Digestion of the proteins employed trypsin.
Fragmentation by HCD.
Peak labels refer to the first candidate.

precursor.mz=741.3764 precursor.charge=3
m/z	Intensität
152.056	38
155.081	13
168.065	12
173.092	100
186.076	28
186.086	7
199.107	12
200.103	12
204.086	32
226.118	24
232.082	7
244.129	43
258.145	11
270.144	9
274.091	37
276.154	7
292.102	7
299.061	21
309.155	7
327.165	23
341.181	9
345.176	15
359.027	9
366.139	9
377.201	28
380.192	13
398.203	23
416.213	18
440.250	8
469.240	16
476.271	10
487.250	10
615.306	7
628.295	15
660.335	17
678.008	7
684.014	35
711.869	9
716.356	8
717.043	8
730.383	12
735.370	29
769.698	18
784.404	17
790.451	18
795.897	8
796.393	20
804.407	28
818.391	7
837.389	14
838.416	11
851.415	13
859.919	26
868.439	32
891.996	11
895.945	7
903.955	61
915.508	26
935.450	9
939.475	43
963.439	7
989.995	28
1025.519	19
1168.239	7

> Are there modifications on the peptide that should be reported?
No.

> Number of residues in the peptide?
23 residues.

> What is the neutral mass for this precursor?
Taking the proton mass 1.00728 off the m/z and then multiplying by 3 gives 2221.107 Da.

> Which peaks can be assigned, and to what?
- 276.154: y2 +EK
- 377.201: y3 +T
- 476.271: y4 +V
- 915.508: y9
- 711.869: y14++
- 804.407: y16++ +QG
- 868.439: y17++ +Q
- 903.955: y18++ +A
- 939.475: y19++ +A
- 989.995: y20++ +T
- 660.335: y20+++
- 1025.519: y21++ +A
- 684.014: y21+++
- 173.092: b2 +TA
- 244.129: b3 +A
- 345.176: b4 +T
- 416.213: b5 +A
- 487.250: b6 +A
- 615.306: b7 +Q
- 258.145: y2-H2O
- 795.897: y16-NH3++
- 859.919: y17-NH3++
- 155.081: b2-H2O
- 226.118: b3-H2O
- 327.165: b4-H2O
- 398.203: b5-H2O
- 469.240: b6-H2O
- 735.370: p-H2O+++
- 186.086: int QG
- 199.107: int PT
- 200.103: int AQ
- 270.144: int PTA
- 341.181: int PTAA
- 440.250: int PTAAV

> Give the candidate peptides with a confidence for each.
TAATAAQQGGQANHPTAAVVTEK (confidence 0.99)